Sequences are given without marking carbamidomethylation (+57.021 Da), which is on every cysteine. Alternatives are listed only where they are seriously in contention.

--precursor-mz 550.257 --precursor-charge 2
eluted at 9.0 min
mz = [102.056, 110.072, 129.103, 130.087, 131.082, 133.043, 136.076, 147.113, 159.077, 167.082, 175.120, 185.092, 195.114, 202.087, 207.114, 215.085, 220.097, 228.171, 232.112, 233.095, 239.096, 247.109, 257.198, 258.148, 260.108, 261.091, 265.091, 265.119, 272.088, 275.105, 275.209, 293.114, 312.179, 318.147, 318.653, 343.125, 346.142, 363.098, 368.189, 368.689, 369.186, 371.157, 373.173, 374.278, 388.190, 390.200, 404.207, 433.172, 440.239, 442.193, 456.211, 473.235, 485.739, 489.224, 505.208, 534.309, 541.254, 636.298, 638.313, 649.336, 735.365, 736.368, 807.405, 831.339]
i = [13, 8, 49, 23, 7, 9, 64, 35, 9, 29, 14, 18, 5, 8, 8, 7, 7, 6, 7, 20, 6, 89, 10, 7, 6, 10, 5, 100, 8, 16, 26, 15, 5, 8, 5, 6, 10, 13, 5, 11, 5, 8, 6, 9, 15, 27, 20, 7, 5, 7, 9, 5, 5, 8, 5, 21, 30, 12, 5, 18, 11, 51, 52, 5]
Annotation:
y1 +K	147.11
y2 +K	275.21
y3 +V	374.28
y4 +C	534.31
y5 +D	649.34
y6 +S	736.37
y6++	368.69
y7 +A	807.41
y7++	404.21
y8++ +Y	485.74
b2 +EY	293.11
y1-H2O	129.10
y1-NH3	130.09
y2-H2O	257.20
b2-H2O	275.11
b3-H2O	346.14
b4-H2O	433.17
a1	102.06
a2	265.12
precursor-H2O++	541.25
int(AS-CO)	131.08
int(AS)	159.08
int(VK)	228.17
int(CV-CO)	232.11
int(CV)	260.11
int(SDC)	363.10
imm C(cam)	133.04
imm Y	136.08
Possible sequences:
  EYASDCVKK, very strong
Modifications: only the fixed ones
Elemental formula: C46H74N12O17S
Intensity explained: 61%
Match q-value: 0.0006
Protein: EGF-like domain-containing protein (LOC106606371, A0A1S3S0Q1)
Location: 362-370
Precursor neutral mass: 1098.499 Da

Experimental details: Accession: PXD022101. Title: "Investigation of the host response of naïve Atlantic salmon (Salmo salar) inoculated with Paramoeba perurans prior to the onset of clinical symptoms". Sample source (organism): Salmo salar. The sample: material: blood serum. The protease used was trypsin. Spectra were recorded on Q Exactive using HCD fragmentation.